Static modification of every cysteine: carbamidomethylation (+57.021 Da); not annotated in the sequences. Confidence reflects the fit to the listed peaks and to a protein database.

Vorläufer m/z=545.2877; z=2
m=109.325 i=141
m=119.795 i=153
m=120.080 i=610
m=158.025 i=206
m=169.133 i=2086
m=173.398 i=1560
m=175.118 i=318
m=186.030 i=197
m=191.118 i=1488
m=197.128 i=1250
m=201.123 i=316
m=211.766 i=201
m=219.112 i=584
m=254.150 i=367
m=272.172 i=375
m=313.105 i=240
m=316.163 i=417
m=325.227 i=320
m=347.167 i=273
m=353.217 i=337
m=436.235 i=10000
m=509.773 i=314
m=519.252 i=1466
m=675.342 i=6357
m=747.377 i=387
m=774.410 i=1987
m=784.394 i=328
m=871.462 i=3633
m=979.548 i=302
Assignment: AFPVGVTAGDR (99%)
Mods: none; Formula: C48H76N14O15; Mass error: -0.6 ppm; Cleavages seen: 7 of 10; Protein match: General stress protein 69 (yhdN3, A0A0D8FR33); Position in protein: 307-317; Protein's organism: Ferrimicrobium acidiphilum; Precursor neutral mass: 1088.561 Da; Residues the ladder does not order: G5-V6, T7-A8, G9-D10
Peak assignments:
175.12  y1
347.17  y3
519.25  y5
675.34  y7
774.41  y8
871.46  y9
436.24  y9++
509.77  y10++
219.11  b2
316.16  b3
191.12  a2
169.13  PV-CO internal
197.13  PV internal
201.12  VT internal
254.15  PVG internal
353.22  PVGV internal
120.08  imm F

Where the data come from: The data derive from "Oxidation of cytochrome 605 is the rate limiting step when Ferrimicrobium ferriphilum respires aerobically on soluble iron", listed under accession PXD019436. The sample was taken from Ferrimicrobium acidiphilum DSM 19497. Sample details: run type: fraction series; strain: DSM 19497; material: cells; fraction: basic reverse phase fraction 08. Cleavage enzyme: trypsin. Setup: Orbitrap Fusion, HCD.